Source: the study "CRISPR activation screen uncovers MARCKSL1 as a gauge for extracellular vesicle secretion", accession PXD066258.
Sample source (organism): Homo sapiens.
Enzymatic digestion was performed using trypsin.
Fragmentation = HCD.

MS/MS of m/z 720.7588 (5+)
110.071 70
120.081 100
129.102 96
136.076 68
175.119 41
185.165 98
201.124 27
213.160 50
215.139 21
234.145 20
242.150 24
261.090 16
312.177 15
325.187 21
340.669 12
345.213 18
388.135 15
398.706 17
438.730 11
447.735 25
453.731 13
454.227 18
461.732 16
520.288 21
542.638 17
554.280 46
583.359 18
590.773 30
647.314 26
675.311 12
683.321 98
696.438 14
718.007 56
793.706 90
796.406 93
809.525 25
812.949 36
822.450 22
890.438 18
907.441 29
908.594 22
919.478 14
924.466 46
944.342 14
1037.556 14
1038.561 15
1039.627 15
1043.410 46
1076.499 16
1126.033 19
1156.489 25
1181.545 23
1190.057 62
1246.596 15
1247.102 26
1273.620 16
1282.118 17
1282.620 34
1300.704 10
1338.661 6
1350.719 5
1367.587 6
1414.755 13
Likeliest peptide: EAMTRHPVEELLDSYHNQVELALQIENQHR - strong
PTMs: none; Calculated monoisotopic mass: 3598.7587 Da; Mass error: -0.3 ppm; Share of listed intensity explained: 49%; Cleavages seen: 13 of 29; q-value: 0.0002; Protein: Phosphatidylinositol 4-phosphate 3-kinase C2 domain-containing subunit alpha (PIK3C2A, O00443); Protein positions: 543-572; Protein's organism: Homo sapiens; Precursor neutral mass: 3598.758 Da; Stretches of unproven order: E1-V8, L12-V19, N27-Q28
Marked peaks: 683.321 is y5, 796.406 is y6, 793.706 is b20^3+, 110.071 is imm(H), 136.076 is imm(Y), 1190.057 is b20^2+, 924.466 is y7, 554.280 is y4, 175.119 is y1, 1282.620 is b22^2+ M+1, 590.773 is b10^2+, 907.441 is y7-NH3, 647.314 is b11^2+, 1247.102 is b21^2+ M+1, 242.150 is int. LQ, 1181.545 is b20-NH3^2+, 454.227 is y7-NH3^2+, 1282.118 is b22^2+, 398.706 is y6^2+, 461.732 is b8^2+, 312.177 is y2, 1038.561 is y8 M+1, 1246.596 is b21^2+, 1037.556 is y8, 453.731 is y7-H2O^2+, 1338.661 is b23^2+, 1350.719 is y11